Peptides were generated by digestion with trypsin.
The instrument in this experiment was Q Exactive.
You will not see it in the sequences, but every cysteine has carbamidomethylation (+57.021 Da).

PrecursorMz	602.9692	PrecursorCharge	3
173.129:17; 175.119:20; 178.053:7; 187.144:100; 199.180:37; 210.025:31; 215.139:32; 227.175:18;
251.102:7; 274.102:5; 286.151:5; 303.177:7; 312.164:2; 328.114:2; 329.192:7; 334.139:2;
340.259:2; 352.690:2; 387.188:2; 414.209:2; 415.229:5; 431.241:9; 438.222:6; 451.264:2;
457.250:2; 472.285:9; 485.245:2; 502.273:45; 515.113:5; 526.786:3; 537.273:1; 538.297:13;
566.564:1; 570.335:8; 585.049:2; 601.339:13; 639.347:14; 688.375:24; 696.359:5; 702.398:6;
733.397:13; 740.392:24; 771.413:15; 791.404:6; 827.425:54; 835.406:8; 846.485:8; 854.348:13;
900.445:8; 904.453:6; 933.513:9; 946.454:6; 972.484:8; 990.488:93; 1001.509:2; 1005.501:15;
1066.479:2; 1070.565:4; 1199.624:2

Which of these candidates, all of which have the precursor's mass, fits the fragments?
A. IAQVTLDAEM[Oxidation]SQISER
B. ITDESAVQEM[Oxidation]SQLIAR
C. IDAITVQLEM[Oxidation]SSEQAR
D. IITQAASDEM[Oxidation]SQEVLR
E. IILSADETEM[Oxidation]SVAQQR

E, sequence IILSADETEM[Oxidation]SVAQQR.

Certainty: very high, 99%
Fragment annotation:
y1	175.12
a2	199.18
b2	227.18
internal-SAD	274.10
y2-NH3	286.15
y2	303.18
b3	340.26
internal-LSAD	387.19
y3-NH3	414.21
y3	431.24
y4-NH3	485.25
y4	502.27
y5	601.34
y6	688.38
y7-CH4SO	771.41
y7	835.41
b9	972.48
Likely co-fragmented peptide: KLGFYEHSLYLQPGR [z=3] - y3 329.19, y4 457.25, y5 570.34, y6 733.40, y7 846.49, y8 933.51, y10 1199.62